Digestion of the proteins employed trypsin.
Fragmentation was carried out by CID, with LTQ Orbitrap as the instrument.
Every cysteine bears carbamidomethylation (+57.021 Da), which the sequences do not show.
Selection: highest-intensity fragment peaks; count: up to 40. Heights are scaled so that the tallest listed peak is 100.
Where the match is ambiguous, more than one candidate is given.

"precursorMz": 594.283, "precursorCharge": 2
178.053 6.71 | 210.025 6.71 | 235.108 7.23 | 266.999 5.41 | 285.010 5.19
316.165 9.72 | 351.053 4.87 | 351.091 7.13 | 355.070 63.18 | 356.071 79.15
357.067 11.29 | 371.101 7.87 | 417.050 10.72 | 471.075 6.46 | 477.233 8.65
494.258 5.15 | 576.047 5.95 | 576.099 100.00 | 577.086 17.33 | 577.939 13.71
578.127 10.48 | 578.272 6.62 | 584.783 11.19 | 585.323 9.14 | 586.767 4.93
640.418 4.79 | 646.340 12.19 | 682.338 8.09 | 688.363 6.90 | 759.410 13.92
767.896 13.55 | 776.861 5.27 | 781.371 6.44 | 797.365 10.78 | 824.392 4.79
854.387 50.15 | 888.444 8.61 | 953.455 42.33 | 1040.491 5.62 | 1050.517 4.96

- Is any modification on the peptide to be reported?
  No, none to report.

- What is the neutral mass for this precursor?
  The neutral mass is 1186.551 Da, from (m/z − 1.00728) × 2.

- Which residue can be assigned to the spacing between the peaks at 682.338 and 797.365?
  Observed 115.027, residue mass 115.027, matched to aspartate (D).

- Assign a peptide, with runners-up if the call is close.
  - FSVGDFDSVSK | confident, 99%

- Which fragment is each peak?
  235.108 = b2 | 316.165 = b3-H2O | 477.233 = y9++ | 682.338 = y6 | 797.365 = y7 | 854.387 = y8 | 953.455 = y9 | 1040.491 = y10